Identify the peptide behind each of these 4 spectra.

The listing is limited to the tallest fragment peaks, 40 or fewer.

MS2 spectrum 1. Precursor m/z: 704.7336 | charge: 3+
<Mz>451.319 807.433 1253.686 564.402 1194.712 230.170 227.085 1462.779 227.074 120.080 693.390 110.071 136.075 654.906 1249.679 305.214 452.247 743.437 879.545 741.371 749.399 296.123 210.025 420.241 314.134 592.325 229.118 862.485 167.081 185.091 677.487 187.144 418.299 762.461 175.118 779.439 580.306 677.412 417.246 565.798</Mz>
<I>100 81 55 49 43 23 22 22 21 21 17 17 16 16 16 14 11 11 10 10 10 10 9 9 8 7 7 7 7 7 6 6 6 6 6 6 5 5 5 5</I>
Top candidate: [TMTpro]-M[Oxidation]QLNPSEISDLIK[TMTpro]
Match confidence: near certain, 99%
Matched peaks: internal PSE-H2O = 296.123, whole tag = 305.214, internal PSE = 314.134, y1 = 451.319, b1 = 452.247, y2 = 564.402, b2 = 580.306, y3 = 677.487, b3 = 693.390, b4-CH4SO = 743.437, a4 = 779.439, b4 = 807.433, y5 = 879.545

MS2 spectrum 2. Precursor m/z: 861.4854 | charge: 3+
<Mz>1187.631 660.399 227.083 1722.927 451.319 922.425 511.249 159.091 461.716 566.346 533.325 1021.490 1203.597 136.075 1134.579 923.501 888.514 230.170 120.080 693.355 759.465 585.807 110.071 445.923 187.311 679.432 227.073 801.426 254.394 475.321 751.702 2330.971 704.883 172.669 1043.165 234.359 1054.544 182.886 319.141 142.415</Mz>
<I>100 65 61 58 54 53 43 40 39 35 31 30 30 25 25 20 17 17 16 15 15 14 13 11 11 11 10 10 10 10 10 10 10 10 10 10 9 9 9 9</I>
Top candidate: [TMTpro]-AVANVEQNGIVFLDEIDK[TMTpro]
Match confidence: near certain, 99%
Matched peaks: F immonium = 120.080, y1 = 451.319, b2 = 475.321, y2 = 566.346, b4 = 660.399, y3 = 679.432, b5 = 759.465, b6 = 888.514, y5 = 923.501, b9 = 1187.631

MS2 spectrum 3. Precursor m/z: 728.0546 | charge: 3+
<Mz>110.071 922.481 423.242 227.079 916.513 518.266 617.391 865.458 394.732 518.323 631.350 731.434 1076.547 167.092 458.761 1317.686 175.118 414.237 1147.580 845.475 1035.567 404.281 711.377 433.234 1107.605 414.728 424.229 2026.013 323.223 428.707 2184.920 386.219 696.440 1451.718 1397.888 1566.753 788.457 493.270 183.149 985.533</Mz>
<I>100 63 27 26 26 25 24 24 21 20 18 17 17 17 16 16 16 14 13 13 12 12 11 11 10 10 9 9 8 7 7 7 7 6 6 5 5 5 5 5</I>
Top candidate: [TMTpro]-VNVNGGAC[Carbamidomethyl]ALGHPIGASGAR
Match confidence: near certain, 99%
Matched peaks: H immonium = 110.071, y1 = 175.118, b1 = 404.281, y9-H2O++ = 424.229, y9++ = 433.234, y6 = 518.266, b2 = 518.323, b3 = 617.391, y7 = 631.350, y8-NH3 = 711.377, b4 = 731.434, b5 = 788.457, b6 = 845.475, y9 = 865.458, b7 = 916.513, y10 = 922.481, y11 = 1035.567, b8 = 1076.547, b9 = 1147.580, b11 = 1317.686, y16 = 1451.718

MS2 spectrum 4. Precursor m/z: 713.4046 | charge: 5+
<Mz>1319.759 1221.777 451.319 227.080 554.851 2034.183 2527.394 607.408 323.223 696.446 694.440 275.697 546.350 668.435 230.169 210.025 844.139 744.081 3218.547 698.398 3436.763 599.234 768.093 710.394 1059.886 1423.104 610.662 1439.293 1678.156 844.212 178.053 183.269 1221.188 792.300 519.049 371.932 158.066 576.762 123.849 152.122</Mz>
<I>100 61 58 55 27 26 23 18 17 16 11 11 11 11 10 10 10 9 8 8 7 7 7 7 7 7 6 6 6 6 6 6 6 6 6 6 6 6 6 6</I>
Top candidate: [TMTpro]-GK[TMTpro]NVTIIGYGSQGHAHALNLNDSGVK[TMTpro]
Match confidence: very likely, 90%
Matched peaks: y2++ = 275.697, y1 = 451.319, b5++ = 554.851, y3 = 607.408, y4 = 694.440, b8++ = 696.446, b6 = 1221.777, b19 = 2527.394

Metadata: Enzyme used for proteolysis: trypsin. Mass spectrometer used: Orbitrap Exploris 480. Fragments with a clear isotope pattern were recalculated as singly charged ions.